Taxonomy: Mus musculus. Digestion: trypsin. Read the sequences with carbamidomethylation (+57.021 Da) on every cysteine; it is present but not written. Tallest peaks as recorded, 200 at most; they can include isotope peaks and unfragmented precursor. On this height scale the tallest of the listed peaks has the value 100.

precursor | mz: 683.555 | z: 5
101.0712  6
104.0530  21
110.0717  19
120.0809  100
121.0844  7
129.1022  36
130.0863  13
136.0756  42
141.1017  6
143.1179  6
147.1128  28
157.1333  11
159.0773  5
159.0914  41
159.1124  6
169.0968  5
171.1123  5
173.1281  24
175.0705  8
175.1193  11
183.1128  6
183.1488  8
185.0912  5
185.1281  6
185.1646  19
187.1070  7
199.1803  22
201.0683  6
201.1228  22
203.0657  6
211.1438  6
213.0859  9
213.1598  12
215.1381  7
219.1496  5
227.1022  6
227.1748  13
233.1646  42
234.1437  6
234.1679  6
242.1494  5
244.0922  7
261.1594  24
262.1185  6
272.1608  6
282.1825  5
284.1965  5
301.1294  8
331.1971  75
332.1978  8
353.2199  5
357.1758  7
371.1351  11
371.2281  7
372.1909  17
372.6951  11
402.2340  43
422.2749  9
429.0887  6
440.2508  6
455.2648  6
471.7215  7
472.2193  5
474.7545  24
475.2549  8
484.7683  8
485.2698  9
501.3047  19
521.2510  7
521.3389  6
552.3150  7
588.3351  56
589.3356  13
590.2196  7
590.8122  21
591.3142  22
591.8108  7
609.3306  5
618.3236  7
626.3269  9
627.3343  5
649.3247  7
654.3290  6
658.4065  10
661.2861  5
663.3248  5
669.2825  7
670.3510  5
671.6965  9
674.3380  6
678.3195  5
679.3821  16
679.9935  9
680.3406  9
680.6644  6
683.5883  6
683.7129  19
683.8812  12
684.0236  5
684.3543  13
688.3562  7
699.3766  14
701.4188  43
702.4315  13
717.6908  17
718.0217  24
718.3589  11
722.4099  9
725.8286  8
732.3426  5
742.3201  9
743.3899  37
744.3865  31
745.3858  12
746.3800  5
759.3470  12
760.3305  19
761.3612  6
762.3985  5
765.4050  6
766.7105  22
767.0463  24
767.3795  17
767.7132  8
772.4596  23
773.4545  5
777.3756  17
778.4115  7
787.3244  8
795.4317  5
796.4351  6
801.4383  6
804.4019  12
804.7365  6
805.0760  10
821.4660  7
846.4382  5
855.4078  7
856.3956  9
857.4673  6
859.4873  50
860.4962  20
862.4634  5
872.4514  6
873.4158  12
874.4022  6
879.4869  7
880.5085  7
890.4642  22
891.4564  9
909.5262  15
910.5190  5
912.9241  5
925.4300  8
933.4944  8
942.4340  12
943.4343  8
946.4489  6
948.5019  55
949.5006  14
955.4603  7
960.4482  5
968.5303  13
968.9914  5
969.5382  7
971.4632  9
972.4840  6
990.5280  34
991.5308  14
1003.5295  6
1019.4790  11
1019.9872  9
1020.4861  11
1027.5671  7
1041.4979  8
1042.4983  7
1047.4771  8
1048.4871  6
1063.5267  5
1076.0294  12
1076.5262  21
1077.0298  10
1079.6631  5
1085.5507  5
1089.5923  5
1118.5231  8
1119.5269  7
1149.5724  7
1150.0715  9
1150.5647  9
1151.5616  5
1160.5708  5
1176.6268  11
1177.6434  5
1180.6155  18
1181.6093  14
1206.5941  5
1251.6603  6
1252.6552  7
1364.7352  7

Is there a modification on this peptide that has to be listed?
The answer is no.

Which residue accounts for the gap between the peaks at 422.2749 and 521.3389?
Observed difference: 99.0640. Matching residue: valine (V). Residue mass: 99.0684.

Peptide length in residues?
Length: 28 residues.

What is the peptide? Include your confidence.
VLQDYTGLILFLEEDHYLAPDFYHVFKK (very strong)

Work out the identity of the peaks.
147.1128 y1, 422.2749 y3, 521.3389 y4, 658.4065 y5, 821.4660 y6, 968.5303 y7, 484.7683 y7(2+), 1180.6155 y9, 590.8122 y9(2+), 1251.6603 y10, 626.3269 y10(2+), 1364.7352 y11, 1019.4790 y16(2+), 679.9935 y16(3+), 1076.0294 y17(2+), 717.6908 y17(3+), 1149.5724 y18(2+), 766.7105 y18(3+), 804.4019 y19(3+), 213.1598 b2, 777.3756 b7, 890.4642 b8, 1003.5295 b9, 129.1022 y1-H2O, 130.0863 y1-NH3, 946.4489 y15-NH3(2+), 872.4514 b8-H2O, 185.1646 a2, 862.4634 a8, 272.1608 internal TGL, 282.1825 internal LAP, 284.1965 internal GLI, 357.1758 internal LQD, 759.3470 internal PDFYHV, 101.0712 Imm-Q, 110.0717 Imm-H, 120.0809 Imm-F, 136.0756 Imm-Y, 121.0844 Imm-F M+1, 485.2698 y7(2+) M+1, 591.3142 y9(2+) M+1, 591.8108 y9(2+) M+2, 718.0217 y17(3+) M+1, 718.3589 y17(3+) M+2, 767.0463 y18(3+) M+1, 767.3795 y18(3+) M+2, 767.7132 y18(3+) M+3, 804.7365 y19(3+) M+1, 805.0760 y19(3+) M+2, 969.5382 y7 M+1, 1019.9872 y16(2+) M+1, 1020.4861 y16(2+) M+2, 1076.5262 y17(2+) M+1, 1077.0298 y17(2+) M+2, 1150.0715 y18(2+) M+1, 1150.5647 y18(2+) M+2, 1181.6093 y9 M+1, 1252.6552 y10 M+1
Probably mixed in: DSWNSGIISVMSALSVAPSK [z=3] - 203.0657 b2, 234.1437 y2, 331.1971 y3, 402.2340 y4, 501.3047 y5, 588.3351 y6, 590.2196 b5, 701.4188 y7, 760.3305 b7, 772.4596 y8, 859.4873 y9, 990.5280 y10, 1089.5923 y11, 1176.6268 y12